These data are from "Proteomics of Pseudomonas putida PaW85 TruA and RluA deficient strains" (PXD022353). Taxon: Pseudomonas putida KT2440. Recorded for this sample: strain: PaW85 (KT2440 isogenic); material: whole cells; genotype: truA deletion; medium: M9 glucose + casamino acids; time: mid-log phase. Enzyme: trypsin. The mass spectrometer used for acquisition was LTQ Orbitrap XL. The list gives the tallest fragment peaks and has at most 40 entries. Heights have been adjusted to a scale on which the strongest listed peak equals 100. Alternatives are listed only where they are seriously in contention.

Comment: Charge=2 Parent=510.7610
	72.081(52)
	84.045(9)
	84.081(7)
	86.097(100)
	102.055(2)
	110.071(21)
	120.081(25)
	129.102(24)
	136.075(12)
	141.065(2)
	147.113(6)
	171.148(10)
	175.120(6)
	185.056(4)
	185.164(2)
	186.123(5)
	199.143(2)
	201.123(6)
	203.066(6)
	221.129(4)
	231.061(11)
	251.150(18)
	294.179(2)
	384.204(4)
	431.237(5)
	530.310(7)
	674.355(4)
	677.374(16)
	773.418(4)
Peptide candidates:
#1 DDLFVHFK, confident, 99%
PTMs: none
Formula: C49H69N11O13
Matched intensity: 76%
Backbone bonds with an ion: 6 of 7
Residues whose order the peaks leave open: none
What each peak is:
y1	147.113
y2	294.179
y3	431.237
y4	530.310
y5	677.374
b2	231.061
y1-H2O	129.102
a2	203.066
FVH internal	384.204
immonium V	72.081
immonium K-NH3	84.081
immonium L/I	86.097
immonium H	110.071
immonium F	120.081